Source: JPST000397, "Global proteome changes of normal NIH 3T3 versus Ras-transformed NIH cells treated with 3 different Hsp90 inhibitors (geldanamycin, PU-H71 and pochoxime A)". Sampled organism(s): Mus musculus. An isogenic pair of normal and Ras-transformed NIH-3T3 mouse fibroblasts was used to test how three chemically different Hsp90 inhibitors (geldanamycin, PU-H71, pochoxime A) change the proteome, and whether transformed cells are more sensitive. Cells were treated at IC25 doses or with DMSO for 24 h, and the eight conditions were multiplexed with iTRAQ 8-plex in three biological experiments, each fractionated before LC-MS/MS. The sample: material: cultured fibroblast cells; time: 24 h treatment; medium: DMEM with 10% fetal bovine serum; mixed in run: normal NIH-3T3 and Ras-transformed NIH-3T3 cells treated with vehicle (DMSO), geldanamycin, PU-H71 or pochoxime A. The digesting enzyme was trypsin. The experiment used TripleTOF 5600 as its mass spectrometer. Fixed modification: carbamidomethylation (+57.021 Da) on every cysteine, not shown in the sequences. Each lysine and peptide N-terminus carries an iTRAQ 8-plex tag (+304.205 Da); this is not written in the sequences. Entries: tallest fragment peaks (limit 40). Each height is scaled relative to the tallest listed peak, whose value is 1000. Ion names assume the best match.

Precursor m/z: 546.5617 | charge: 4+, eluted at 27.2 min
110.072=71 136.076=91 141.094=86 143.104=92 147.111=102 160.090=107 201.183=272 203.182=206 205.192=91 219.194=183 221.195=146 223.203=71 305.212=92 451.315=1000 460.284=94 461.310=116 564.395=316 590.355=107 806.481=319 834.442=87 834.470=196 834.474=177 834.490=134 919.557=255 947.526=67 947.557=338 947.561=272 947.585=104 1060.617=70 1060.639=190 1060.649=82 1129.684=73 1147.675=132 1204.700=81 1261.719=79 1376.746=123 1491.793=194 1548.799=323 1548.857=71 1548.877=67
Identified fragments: 451.315 is y1+, 564.395 is y2+, 461.310 is b1+, 590.355 is b2+, 834.474 is b4+, 947.561 is b5+, 1060.649 is b6+, 1147.675 is b7+, 1204.700 is b8+, 1261.719 is b9+, 1376.746 is b10+, 1491.793 is b11+, 1548.799 is b12+, 1129.684 is b7-H2O+, 806.481 is a4+, 305.212 is intact tag
Call: REPFLLSGGDDGALK (99%)
Modified residues: only the fixed ones | Formula: C83[13C]14H159N25[15N]2O29 | Calculated mass: 2182.2207 Da